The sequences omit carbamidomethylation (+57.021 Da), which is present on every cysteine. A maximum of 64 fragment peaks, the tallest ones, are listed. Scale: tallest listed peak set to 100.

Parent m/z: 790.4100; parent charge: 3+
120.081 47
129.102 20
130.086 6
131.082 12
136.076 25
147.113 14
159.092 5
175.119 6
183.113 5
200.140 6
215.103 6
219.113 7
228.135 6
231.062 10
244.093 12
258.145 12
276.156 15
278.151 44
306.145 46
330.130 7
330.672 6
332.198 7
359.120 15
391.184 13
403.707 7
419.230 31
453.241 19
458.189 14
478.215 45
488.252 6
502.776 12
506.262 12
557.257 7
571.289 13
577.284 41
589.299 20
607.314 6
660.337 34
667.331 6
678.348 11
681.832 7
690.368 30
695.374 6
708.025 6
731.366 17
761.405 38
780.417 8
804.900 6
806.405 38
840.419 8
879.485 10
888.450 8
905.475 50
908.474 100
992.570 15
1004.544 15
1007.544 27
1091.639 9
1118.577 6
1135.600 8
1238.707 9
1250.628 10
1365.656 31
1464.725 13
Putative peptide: none found
Precursor neutral mass: 2368.208 Da

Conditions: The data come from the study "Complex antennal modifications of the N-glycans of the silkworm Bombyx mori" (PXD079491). Organism(s): Bombyx mori. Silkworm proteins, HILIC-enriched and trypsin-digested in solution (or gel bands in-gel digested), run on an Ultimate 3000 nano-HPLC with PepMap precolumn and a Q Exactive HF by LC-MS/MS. Sample conditions: extract: HILIC glycopeptide enrichment, trypsin in-solution digest. Protein digestion was performed with trypsin. The spectra come from Q Exactive HF, and fragmentation was by HCD.